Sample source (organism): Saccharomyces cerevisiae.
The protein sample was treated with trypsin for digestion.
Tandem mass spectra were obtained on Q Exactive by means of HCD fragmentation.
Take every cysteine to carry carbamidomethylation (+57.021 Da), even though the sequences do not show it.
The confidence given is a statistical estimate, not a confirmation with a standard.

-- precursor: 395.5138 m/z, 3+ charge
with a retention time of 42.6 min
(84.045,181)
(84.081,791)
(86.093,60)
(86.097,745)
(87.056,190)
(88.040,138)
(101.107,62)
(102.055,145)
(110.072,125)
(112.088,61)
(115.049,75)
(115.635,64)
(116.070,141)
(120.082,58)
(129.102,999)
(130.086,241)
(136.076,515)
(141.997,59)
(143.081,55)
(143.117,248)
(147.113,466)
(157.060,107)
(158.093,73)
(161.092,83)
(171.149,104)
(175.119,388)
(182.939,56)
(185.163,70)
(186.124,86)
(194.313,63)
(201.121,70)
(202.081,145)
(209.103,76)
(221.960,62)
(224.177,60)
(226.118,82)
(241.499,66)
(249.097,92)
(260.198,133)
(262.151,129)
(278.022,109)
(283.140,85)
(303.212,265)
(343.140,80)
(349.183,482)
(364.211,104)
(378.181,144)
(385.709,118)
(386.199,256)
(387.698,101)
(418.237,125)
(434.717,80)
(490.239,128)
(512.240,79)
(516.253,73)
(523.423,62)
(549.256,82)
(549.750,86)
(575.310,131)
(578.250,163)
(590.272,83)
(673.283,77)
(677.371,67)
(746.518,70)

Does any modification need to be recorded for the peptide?
Nope.

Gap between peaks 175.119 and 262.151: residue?
A difference of 87.032 is observed; it matches serine (S), residue mass 87.032.

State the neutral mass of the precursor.
The expression (m/z − 1.00728) × 3 evaluates to 1183.520 Da.

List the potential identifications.
SNDKNNYSSR
Confidence: 99%

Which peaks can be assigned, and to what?
Imm-K-NH3 (84.081) | Imm-N (87.056) | Imm-D (88.040) | Imm-K (101.107) | Imm-R-NH3 (112.088) | Imm-Y (136.076) | y1-NH3 (158.093) | y1 (175.119) | b2 (202.081) | y2 (262.151) | y3 (349.183) | y7²⁺ (434.717) | y4 (512.240) | y9²⁺ (549.256) | b6 (673.283)

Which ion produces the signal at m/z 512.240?
The ion y4 accounts for m/z 512.240: the last 4 residues (YSSR), charge 1+.

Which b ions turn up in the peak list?
b2 and b6.